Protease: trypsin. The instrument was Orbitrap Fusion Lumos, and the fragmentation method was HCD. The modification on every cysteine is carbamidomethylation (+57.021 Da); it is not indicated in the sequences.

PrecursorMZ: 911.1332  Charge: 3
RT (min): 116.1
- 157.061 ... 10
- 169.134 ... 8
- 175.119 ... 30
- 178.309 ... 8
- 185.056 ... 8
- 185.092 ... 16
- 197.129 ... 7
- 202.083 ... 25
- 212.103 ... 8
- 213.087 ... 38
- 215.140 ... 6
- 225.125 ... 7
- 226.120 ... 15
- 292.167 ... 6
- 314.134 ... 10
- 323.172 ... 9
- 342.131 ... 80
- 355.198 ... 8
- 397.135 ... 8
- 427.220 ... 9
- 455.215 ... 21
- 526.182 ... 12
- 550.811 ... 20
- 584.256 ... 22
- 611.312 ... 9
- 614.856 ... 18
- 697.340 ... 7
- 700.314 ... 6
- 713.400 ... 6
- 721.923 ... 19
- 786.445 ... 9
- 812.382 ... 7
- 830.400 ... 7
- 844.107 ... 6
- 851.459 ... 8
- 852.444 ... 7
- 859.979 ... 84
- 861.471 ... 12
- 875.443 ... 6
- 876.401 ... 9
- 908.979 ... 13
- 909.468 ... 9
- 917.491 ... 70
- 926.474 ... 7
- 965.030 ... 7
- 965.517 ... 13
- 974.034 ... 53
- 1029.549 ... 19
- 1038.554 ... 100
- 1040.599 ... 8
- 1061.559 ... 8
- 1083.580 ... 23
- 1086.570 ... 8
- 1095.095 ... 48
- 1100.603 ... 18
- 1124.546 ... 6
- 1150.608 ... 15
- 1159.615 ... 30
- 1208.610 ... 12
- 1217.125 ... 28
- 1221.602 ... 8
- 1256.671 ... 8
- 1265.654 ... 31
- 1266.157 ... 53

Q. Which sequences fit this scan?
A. SNPDEIEIDFETLKPSTLRELER
P(correct): 99%

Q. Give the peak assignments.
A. 175.119 y1, 185.056 b2-NH3, 185.092 internal PS, 197.129 internal TL-H2O, 202.083 b2, 212.103 internal NP, 213.087 internal PD, 215.140 internal TL, 342.131 internal PDE, 397.135 b4-NH3, 455.215 internal PDEI, 526.182 b5-NH3, 550.811 y9²⁺, 584.256 internal PDEIE, 614.856 y10²⁺, 697.340 internal PDEIEI, 713.400 y12-NH3²⁺, 721.923 y12²⁺, 786.445 y13²⁺, 844.107 y21³⁺, 851.459 y14-NH3²⁺, 859.979 y14²⁺, 908.979 y15-NH3²⁺, 917.491 y15²⁺, 965.030 y16-H2O²⁺, 965.517 y16-NH3²⁺, 974.034 y16²⁺, 1029.549 y17-H2O²⁺, 1038.554 y17²⁺, 1083.580 y9-NH3, 1086.570 y18-NH3²⁺, 1095.095 y18²⁺, 1100.603 y9, 1150.608 y19-H2O²⁺, 1159.615 y19²⁺, 1208.610 y20-NH3²⁺, 1217.125 y20²⁺, 1265.654 y21²⁺, 1266.157 y21²⁺ isotope